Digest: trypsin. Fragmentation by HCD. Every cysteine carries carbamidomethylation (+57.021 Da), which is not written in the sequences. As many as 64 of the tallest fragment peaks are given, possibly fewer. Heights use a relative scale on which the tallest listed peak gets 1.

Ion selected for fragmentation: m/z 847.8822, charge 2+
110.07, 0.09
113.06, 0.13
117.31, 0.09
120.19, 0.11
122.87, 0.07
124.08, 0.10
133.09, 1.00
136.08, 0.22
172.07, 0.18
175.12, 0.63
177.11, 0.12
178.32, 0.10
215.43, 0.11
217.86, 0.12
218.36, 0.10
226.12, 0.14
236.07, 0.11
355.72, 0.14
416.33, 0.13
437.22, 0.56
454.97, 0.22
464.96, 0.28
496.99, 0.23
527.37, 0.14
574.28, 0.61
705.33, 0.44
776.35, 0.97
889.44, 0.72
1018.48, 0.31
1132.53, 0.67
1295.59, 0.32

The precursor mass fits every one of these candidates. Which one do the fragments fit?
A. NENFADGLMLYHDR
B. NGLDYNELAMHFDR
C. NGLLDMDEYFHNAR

B, that is, NGLDYNELAMHFDR.

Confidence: probable
Labelled peaks: 175.12: y1, 437.22: y3, 574.28: y4, 776.35: y6, 889.44: y7, 1018.48: y8, 1132.53: y9, 1295.59: y10, 172.07: b2, 110.07: immonium H, 136.08: immonium Y